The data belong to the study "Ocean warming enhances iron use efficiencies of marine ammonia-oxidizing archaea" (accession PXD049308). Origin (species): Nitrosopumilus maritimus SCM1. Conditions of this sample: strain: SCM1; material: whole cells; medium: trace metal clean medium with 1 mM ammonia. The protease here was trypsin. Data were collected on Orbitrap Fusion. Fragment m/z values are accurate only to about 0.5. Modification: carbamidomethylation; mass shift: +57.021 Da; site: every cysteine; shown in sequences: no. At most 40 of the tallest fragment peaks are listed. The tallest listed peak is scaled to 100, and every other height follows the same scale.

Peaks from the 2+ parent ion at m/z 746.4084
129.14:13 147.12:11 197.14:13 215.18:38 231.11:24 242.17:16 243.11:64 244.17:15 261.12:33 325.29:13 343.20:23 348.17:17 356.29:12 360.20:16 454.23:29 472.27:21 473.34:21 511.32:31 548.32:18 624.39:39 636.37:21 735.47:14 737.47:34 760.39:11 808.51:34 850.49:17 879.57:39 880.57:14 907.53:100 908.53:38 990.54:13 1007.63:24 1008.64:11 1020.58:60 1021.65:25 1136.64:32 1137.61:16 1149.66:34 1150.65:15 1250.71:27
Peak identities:
- y1 +K, 147.12
- y2 +N, 261.12
- y3 +V, 360.20
- y4 +L, 473.34
- y5 +Y, 636.37
- y6 +V, 735.47
- y7 +D, 850.49
- y8 +G, 907.53
- y9 +I, 1020.58
- y10 +E, 1149.66
- y11 +T, 1250.71
- b3 +AGL, 242.17
- b4 +T, 343.20
- b5 +E, 472.27
- y2-H2O, 243.11
- b4-H2O, 325.29
- b5-H2O, 454.23
- b7-H2O, 624.39
- b2 or y1-H2O, 129.14
- precursor-H2O++, 737.47
- y8 M+1, 908.53
- y9 M+1, 1021.65
- y10 M+1, 1150.65
Interpretation: AGLTEIGDVYLVNK, probability 99%
Mods: none; Theoretical neutral mass: 1490.7981 Da; Mass error: +2.8 ppm; Explained intensity: 65%; Protein: LAO/AO transport system ATPase (Nmar_0955, A9A2E0); Species: Nitrosopumilus maritimus